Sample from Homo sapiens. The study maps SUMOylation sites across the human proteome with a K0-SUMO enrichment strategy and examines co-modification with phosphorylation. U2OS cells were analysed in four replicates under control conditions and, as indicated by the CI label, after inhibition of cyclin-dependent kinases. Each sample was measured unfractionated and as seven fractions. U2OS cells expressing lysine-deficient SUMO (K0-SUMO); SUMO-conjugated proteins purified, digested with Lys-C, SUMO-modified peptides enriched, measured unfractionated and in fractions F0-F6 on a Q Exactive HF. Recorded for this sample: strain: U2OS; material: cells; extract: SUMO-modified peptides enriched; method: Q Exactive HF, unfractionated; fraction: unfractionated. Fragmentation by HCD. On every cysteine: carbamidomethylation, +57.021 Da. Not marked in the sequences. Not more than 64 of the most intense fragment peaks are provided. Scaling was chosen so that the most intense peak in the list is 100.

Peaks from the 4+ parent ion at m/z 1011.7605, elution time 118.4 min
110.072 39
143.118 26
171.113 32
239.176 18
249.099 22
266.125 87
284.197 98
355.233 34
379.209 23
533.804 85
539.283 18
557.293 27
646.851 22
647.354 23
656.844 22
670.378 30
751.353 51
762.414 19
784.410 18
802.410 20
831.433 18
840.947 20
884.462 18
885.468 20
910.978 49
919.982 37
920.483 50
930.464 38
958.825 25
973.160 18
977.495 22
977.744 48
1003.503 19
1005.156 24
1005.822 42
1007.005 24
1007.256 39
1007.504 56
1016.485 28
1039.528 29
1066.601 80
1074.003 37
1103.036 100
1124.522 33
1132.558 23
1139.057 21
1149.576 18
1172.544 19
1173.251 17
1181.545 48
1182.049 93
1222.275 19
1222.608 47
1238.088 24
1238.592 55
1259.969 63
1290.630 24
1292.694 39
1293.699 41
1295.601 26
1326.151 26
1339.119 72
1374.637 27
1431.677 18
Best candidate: HQLFAAPYRDLPASLSAPMSAAHQLQAMHAQSAELQR picked at isotope +1
Certainty: 90%
Mods: none; Theoretical neutral mass: 4042.0054 Da; Organism: Homo sapiens; Neutral mass: 4043.013 Da (M+1 peak)
Identified fragments: {"831.433": "y7", "1039.528": "y9", "1103.036": "y20^2", "1149.576": "y32^3", "1173.251": "y33^3", "1222.275": "y34^3", "1259.969": "y35^3", "266.125": "b2", "379.209": "b3", "656.844": "b11^2", "784.410": "b14^2", "840.947": "b15^2", "884.462": "b16^2", "919.982": "b17^2", "249.099": "b2-NH3", "910.978": "b17-H2O^2", "1007.005": "prec-H2O^4", "1007.256": "prec-NH3^4", "110.072": "imm(H)", "920.483": "b17^2 13C", "1007.504": "prec-NH3^4 13C", "1222.608": "y34^3 13C"}